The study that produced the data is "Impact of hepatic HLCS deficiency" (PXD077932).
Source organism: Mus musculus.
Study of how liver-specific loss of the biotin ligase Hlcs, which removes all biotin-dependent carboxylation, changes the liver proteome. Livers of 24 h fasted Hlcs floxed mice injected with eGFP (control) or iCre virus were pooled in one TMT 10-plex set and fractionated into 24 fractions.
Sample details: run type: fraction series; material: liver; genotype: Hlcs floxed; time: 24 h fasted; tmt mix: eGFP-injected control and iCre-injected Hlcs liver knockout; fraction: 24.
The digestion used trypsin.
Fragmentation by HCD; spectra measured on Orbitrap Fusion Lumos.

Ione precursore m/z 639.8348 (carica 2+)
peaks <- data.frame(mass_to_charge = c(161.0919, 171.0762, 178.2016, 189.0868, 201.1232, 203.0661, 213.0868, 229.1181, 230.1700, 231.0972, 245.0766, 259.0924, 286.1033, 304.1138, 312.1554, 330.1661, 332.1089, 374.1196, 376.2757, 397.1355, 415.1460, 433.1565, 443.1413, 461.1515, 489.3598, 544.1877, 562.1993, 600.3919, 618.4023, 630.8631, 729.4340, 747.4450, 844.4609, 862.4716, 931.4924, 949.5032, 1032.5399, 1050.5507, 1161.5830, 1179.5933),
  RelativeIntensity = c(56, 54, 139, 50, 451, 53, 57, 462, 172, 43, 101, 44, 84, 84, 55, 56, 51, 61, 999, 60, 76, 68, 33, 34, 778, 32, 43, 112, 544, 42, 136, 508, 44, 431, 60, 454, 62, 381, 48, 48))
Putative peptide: VETSDEEIK[+229.1629] - 0.99
PTMs: a TMT 6/10/11-plex tag on K9
Molecular formula: C51[13C]4H92N11[15N]O22
Calculated mass: 1277.6554 Da
Mass error: -0.2 ppm
Explained intensity: 94%
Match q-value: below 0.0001
From protein: Epoxide hydrolase 1 (Ephx1, Q9D379)
Organism: Mus musculus
Peak labels:
mz,ion
376.28,y1
489.36,y2
618.40,y3
747.45,y4
229.12,b2
949.50,y6
201.12,a2
862.47,y5
1050.55,y7
230.17,intact tag
729.43,y4-H2O
600.39,y3-H2O
245.08,internal DE
304.11,internal TSD
286.10,internal TSD-H2O
433.16,internal ETSD
1032.54,y7-H2O
374.12,internal DEE
931.49,y6-H2O
213.09,internal ET-H2O
330.17,b3
161.09,internal TS-CO
312.16,b3-H2O
171.08,internal TS-H2O
203.07,internal SD
332.11,internal SDE
189.09,internal TS
1161.58,y8-H2O
1179.59,y8
259.09,internal EE
844.46,y5-H2O
231.10,internal ET
461.15,internal SDEE